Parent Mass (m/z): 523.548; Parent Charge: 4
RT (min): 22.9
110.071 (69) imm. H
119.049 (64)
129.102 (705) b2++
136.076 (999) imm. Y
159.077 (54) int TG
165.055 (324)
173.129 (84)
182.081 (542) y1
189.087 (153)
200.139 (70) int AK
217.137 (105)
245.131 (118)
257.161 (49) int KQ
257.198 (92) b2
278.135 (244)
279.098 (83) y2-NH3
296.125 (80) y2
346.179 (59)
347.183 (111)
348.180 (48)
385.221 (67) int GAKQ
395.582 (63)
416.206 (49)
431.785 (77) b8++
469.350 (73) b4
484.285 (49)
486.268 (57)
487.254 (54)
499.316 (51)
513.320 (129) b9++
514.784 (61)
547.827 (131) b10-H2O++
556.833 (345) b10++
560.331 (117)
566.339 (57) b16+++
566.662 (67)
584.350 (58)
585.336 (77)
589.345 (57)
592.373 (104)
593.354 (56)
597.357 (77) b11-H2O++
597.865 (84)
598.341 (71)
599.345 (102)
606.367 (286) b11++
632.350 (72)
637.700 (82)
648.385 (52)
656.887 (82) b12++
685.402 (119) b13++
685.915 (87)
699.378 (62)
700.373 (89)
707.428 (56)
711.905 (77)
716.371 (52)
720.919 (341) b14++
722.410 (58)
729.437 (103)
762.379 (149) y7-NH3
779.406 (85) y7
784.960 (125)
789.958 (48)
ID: KKLVKGHAYSVTGAKQVNY 99%
Chemical formula: C95H155N27O26; Monoisotopic mass: 2090.1637 Da; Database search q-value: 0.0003; Source protein: Calpain-1 catalytic subunit (CAPN1, P07384); Species: Homo sapiens; Neutral mass: 2090.163 Da; Residues the ladder does not order: L3-V4, K5-A8, K15-Q16

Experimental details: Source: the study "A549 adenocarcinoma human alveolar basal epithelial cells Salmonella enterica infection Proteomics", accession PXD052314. Species in the dataset: Escherichia coli and Homo sapiens. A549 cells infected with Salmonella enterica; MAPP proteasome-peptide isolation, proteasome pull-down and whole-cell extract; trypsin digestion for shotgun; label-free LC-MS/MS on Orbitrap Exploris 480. Sample details: strain: A549; material: cells. Enzyme field: none; sample not digested. Instrument = Orbitrap Exploris 480; fragmentation = HCD.